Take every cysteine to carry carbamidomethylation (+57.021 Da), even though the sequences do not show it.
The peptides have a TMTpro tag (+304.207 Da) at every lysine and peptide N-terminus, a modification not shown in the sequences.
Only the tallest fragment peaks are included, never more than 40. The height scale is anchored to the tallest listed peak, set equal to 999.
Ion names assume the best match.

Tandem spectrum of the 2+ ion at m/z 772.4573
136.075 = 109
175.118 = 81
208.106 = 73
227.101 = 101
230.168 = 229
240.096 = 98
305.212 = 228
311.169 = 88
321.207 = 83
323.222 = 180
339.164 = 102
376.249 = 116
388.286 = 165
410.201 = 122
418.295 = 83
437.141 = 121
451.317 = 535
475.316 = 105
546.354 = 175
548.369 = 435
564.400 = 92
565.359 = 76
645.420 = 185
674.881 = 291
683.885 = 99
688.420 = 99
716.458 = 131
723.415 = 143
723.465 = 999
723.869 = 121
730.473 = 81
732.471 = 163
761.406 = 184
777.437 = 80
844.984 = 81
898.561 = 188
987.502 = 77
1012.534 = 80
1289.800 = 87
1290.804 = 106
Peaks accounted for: 451.317 = y1, 548.369 = y2, 376.249 = b1, 475.316 = b2, 546.354 = b3, 645.420 = b4, 716.458 = b5, 730.473 = y4-H3PO4, 898.561 = b7-H3PO4, 723.465 = precursor-H3PO4(2+), 305.212 = cleaved tag
Rank 1: AVAVALS(+79.97)PK
Estimated confidence: 99%
Modified residues: phosphorylation on S7 | Molecular formula: C55[13C]14H121N12[15N]4O20P | Mass error: -2.0 ppm | Matched intensity: 48% | Bond coverage: 7 of 8 | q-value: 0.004 | Peptide ends: one end was not made by the enzyme

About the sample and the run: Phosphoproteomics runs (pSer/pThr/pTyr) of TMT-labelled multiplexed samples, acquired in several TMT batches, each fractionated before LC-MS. Sample details: fraction: 6. The digest was prepared with trypsin. Peptide fragmentation: HCD.